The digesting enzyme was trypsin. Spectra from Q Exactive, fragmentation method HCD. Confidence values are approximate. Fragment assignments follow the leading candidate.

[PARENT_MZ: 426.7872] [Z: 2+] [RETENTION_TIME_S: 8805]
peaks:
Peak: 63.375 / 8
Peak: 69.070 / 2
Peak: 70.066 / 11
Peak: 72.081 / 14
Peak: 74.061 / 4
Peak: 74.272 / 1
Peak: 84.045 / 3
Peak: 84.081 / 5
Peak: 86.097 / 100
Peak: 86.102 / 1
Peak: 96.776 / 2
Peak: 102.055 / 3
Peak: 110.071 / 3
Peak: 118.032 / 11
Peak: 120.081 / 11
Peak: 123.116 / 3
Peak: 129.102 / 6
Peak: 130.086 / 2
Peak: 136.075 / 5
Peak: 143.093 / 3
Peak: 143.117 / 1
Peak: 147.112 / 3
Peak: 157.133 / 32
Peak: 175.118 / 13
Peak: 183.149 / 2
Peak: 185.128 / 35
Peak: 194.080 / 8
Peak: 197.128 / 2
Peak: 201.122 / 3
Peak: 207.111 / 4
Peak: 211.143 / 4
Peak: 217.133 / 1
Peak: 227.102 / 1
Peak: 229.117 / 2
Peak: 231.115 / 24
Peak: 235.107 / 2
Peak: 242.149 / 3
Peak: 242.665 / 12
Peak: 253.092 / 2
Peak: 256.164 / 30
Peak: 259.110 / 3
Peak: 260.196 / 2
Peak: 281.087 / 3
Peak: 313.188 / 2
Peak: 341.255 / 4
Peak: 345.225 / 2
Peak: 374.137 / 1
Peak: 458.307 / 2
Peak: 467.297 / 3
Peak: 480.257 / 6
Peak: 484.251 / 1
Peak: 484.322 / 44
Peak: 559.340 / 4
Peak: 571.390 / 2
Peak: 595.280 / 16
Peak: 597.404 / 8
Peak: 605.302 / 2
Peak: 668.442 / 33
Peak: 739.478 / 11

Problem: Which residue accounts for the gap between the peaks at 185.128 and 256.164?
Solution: The gap amounts to 71.036; the matching residue is alanine (A) at residue mass 71.037.

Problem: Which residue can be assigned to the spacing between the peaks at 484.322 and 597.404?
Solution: Here the gap is 113.082, a match for leucine or isoleucine (L/I) with its residue mass of 113.084.

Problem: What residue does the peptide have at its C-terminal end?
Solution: Arginine, i.e. R.

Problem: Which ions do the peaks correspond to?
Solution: y1 at 175.12, y4 at 484.32, y4^2+ at 242.67, y5 at 597.40, y6 at 668.44, y7 at 739.48, b2 at 185.13, b3 at 256.16, y4-NH3 at 467.30, a2 at 157.13, internal LP-CO at 183.15, internal LP at 211.14, Imm-P at 70.07, Imm-V at 72.08, Imm-L/I at 86.10

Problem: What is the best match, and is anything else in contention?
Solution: LAALPLVR
Probability: 0.99

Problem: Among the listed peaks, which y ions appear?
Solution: y1, y4, y5, y6 and y7.